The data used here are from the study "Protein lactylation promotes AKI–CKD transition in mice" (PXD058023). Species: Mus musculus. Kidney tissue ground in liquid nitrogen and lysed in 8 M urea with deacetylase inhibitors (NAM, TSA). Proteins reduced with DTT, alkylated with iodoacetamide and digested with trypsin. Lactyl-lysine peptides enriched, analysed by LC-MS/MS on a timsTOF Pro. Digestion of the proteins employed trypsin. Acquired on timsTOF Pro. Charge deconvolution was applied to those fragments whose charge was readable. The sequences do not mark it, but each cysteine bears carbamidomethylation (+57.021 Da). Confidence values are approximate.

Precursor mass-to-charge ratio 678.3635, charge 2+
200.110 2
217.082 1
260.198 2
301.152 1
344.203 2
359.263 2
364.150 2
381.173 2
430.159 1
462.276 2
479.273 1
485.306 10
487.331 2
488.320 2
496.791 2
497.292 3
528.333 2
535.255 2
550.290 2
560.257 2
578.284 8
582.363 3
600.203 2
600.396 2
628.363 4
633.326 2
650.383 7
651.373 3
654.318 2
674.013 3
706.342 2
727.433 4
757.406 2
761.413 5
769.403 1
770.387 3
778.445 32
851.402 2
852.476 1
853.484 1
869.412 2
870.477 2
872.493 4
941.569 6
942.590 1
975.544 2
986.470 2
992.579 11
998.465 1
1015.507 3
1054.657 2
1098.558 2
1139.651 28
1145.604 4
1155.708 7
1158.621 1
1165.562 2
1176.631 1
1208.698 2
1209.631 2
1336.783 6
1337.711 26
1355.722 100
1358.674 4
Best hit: TDFK(+86.04)QYQVLK
Confidence: fairly confident, 90%
Not ruled out: none in contention
Elemental formula: C63H98N14O19; Theoretical neutral mass: 1354.7133 Da; Explained intensity: 60%; Backbone bonds with an ion: 8 of 9; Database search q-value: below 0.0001; Protein: Pre-mRNA-processing-splicing factor 8 (Prpf8, Q99PV0); Taxon: Mus musculus; Precursor neutral mass: 1354.712 Da
Explained peaks:
200.110 2 none
217.082 1 b2
260.198 2 y2
301.152 1 none
344.203 2 none
359.263 2 y3
364.150 2 b3
381.173 2 none
430.159 1 none
462.276 2 none
479.273 1 none
485.306 10 none
487.331 2 y4
488.320 2 none
496.791 2 y7 2+
497.292 3 none
528.333 2 none
535.255 2 none
550.290 2 a4
560.257 2 none
578.284 8 b4
582.363 3 none
600.203 2 none
600.396 2 none
628.363 4 none
633.326 2 none
650.383 7 y5
651.373 3 none
654.318 2 none
674.013 3 none
706.342 2 b5
727.433 4 none
757.406 2 none
761.413 5 y6-NH3
769.403 1 none
770.387 3 none
778.445 32 y6
851.402 2 b6-H2O
852.476 1 none
853.484 1 none
869.412 2 b6
870.477 2 none
872.493 4 none
941.569 6 none
942.590 1 none
975.544 2 y7-NH3
986.470 2 none
992.579 11 y7
998.465 1 none
1015.507 3 none
1054.657 2 none
1098.558 2 none
1139.651 28 y8
1145.604 4 none
1155.708 7 none
1158.621 1 none
1165.562 2 none
1176.631 1 none
1208.698 2 none
1209.631 2 b9
1336.783 6 none
1337.711 26 none
1355.722 100 precursor
1358.674 4 none